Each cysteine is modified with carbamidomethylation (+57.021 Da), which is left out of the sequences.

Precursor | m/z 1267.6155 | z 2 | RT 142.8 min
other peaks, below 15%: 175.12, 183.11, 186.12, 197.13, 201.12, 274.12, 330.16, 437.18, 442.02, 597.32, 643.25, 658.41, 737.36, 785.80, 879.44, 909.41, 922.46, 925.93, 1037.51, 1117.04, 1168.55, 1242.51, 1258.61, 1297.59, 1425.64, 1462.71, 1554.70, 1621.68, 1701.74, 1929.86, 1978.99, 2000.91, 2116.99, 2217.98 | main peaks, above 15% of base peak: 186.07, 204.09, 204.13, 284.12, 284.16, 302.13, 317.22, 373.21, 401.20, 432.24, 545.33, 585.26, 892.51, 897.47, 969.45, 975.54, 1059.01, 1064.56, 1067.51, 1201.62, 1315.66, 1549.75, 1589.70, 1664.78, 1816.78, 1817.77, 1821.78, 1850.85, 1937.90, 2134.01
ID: ATEVPVSWDSFNHGDSFILDLGK
Posterior probability: 0.99
Could also be: none
Formula: C115H168N28O37 | Calculated monoisotopic mass: 2533.2125 Da | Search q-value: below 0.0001 | Neutral mass: 2533.216 Da | Stretches of unproven order: A1-E3, P5-V6, G14-D15, S16-F17, G22-K23
Annotation: y_2 = 204.13; y_3 = 317.22; y_4 = 432.24; y_5 = 545.33; y_6 = 658.41; y_8 = 892.51; y_10 = 1064.56; y_11 = 1201.62; y_12 = 1315.66; y_13 = 1462.71; y_14 = 1549.75; y_15 = 1664.78; y_16 = 1850.85; y_16^2 = 925.93; y_17 = 1937.90; y_17^2 = 969.45; y_19 = 2134.01; y_19^2 = 1067.51; y_20^2 = 1117.04; b_3 = 302.13; b_4 = 401.20; b_6 = 597.32; b_20 = 2217.98; y_2-18 = 186.12; y_19-17 = 2116.99; y_19-17^2 = 1059.01; b_3-18 = 284.12; a_4 = 373.21; parent-18^2 = 1258.61; internal VP = 197.13; internal SW = 274.12; internal PVS = 284.16; internal TEV = 330.16; internal PVSWD = 585.26

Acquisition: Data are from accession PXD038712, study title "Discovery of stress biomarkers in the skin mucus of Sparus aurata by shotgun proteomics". Species: Sparus aurata. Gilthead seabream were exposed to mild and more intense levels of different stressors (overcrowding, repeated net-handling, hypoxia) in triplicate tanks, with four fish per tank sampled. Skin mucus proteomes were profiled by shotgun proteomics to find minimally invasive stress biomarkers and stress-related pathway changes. Sample details: material: skin mucus; treatment: hypoxia. Peptides were generated by digestion with trypsin. What were the spectra measured on? Q Exactive.